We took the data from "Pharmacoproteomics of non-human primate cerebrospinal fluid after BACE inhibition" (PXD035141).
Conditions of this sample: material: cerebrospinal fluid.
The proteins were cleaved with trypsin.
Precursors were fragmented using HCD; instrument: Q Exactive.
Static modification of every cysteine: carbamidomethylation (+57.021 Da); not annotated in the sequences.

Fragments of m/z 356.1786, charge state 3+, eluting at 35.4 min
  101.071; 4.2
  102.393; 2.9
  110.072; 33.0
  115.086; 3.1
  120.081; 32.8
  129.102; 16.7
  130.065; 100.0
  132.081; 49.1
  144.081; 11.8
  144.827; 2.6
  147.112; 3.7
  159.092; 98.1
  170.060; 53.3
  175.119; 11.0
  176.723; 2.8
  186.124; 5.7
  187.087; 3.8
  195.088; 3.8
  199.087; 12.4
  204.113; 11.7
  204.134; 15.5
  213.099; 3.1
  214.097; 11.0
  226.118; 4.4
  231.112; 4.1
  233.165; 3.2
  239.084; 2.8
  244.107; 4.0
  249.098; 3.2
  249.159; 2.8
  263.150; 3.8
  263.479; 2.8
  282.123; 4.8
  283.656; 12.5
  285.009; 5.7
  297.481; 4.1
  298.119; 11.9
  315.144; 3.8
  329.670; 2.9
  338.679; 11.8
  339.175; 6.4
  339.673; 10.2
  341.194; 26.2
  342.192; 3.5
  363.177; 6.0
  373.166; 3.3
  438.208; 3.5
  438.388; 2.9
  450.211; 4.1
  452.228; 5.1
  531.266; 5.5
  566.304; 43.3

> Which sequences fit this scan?
WWQPQHGK
Posterior probability: 0.99

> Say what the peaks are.
147.112 y1; 204.134 y2; 341.194 y3; 566.304 y5; 283.656 y5^2; 373.166 b2; 129.102 y1-H2O; 186.124 y2-H2O; 452.228 y4-NH3; 339.175 y6-NH3^2; 363.177 internal PQH; 101.071 imm. Q; 110.072 imm. H; 159.092 imm. W

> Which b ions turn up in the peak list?
b2.

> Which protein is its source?
Reelin (RELN, A0A1D5RDB7), residues 1577 to 1584.

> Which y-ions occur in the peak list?
y1, y2, y3 and y5.